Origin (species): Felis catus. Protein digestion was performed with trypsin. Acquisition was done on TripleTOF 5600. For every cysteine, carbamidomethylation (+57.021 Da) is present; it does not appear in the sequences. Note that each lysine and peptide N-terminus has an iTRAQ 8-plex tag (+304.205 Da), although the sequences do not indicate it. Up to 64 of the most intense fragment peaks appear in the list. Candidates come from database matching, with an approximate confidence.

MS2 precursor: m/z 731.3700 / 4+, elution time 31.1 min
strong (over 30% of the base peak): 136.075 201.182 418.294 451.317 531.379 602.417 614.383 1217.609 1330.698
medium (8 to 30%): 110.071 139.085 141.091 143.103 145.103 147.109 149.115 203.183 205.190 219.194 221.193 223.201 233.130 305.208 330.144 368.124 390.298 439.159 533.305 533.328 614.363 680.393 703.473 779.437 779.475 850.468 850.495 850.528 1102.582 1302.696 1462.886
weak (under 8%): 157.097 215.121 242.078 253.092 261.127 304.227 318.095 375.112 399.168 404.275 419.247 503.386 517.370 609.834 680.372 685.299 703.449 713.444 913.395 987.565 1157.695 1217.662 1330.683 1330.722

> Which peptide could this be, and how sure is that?
#1 IDFVAHDDIPYSSAGSDDVYK | 0.99

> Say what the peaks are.
451.317,y1
614.383,y2
713.444,y3
418.294,b1
533.328,b2
680.393,b3
779.475,b4
850.495,b5
987.565,b6
1102.582,b7
1217.609,b8
1330.698,b9
390.298,a1
1302.696,a9
253.092,HD internal
318.095,SDD internal
375.112,GSDD internal
439.159,AHDD internal
110.071,immonium H
136.075,immonium Y